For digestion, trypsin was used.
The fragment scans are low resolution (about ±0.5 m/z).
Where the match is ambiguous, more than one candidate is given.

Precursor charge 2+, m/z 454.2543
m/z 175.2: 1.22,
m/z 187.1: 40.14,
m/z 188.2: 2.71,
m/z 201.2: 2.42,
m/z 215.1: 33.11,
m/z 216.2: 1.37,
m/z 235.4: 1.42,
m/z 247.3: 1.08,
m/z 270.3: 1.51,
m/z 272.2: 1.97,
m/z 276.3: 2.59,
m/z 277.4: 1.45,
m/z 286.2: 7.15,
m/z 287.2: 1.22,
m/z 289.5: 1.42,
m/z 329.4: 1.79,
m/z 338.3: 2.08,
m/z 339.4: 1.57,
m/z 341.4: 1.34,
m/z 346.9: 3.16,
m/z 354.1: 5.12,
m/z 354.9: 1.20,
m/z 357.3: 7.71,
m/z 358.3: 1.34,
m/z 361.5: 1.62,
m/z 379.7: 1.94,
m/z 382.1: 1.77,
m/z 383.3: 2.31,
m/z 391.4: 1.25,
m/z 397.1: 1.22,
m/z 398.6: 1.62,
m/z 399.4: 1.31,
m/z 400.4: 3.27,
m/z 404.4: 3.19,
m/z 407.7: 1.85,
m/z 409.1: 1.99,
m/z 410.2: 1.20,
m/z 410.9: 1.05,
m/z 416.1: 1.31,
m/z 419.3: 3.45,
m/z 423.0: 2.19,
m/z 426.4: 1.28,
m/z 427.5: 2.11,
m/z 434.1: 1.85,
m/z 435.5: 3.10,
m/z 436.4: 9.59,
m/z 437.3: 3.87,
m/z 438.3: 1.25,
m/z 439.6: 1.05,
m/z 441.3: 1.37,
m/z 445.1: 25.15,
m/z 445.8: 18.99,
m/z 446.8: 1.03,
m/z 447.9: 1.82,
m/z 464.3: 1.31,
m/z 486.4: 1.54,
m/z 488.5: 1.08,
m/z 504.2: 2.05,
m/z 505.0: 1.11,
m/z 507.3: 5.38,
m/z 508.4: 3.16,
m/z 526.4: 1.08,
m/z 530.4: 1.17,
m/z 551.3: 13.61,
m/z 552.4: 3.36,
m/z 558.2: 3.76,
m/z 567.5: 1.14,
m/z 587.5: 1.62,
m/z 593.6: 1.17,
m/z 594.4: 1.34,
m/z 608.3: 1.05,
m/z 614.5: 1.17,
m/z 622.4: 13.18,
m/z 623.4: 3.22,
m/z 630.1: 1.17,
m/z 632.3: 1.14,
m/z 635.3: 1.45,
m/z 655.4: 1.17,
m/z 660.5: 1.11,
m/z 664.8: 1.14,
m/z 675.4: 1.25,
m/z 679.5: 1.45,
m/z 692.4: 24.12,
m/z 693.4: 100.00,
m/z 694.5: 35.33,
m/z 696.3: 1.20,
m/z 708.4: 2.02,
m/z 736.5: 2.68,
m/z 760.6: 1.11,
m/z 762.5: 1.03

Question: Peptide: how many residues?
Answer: Residue count: 8.

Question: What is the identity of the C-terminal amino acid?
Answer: Arginine (R).

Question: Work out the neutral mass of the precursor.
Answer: With 1.00728 as the proton mass, (m/z − 1.00728) × 2 = 906.494 Da.

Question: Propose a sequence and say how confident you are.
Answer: TIAAFQTR
P(correct): 99%

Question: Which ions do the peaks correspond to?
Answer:
ion	m/z
y3	404.4
y4	551.3
y5	622.4
y6	693.4
b2	215.1
b3	286.2
b4	357.3
b5	504.2
a2	187.1
precursor-H2O++	445.1
b4 13C	358.3
y4 13C	552.4
y5 13C	623.4
y6 13C	694.5

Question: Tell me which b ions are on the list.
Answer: b2, b3, b4 and b5.